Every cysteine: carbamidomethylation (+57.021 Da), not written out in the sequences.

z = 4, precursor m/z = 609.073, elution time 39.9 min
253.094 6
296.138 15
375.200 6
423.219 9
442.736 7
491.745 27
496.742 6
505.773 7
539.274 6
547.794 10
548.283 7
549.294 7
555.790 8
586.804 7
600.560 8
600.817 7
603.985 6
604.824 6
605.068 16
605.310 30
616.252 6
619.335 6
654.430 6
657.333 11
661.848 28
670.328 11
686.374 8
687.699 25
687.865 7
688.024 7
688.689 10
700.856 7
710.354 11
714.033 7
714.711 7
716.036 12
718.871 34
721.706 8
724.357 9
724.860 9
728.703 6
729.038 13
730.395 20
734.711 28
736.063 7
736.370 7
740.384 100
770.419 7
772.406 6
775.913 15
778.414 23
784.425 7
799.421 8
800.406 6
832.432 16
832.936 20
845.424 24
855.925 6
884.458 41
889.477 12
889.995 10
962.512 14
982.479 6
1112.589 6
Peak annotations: 730.395 -> y6; 845.424 -> y7 +N[+0.9840]; 423.219 -> y7(2+); 982.479 -> y8 +H; 491.745 -> y8(2+); 548.283 -> y9(2+) +I; 605.310 -> y10(2+) +N; 661.848 -> y11(2+) +L; 718.871 -> y12(2+) +N; 832.432 -> y14(2+) +NL; 962.512 -> y16(2+) +FL; 687.699 -> y17(3+) +H; 740.384 -> y19(3+) +GT; 657.333 -> b6; 770.419 -> b7 +L; 884.458 -> b8 +N; 442.736 -> b8(2+); 539.274 -> y9-18(2+); 710.354 -> y12-17(2+); 604.824 -> prec-17(4+); 253.094 -> int. HN[+0.9840]; 375.200 -> int. FLN; 832.936 -> y14(2+) iso1
Putative IDs:
- TIGTHFLNLNLNIHN[+0.9840]SAHLFR, very high, 99%
Modified residues: deamidation on N15; Share of listed intensity explained: 55%; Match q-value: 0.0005

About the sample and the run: The analysed material came from Flavobacterium sp. F52. Conditions of this sample: strain: DSM2064 (UW101); material: whole cells; medium: minimal A medium with xyloglucan. The peptides come from proteins digested with trypsin. Acquisition instrument: Orbitrap Fusion.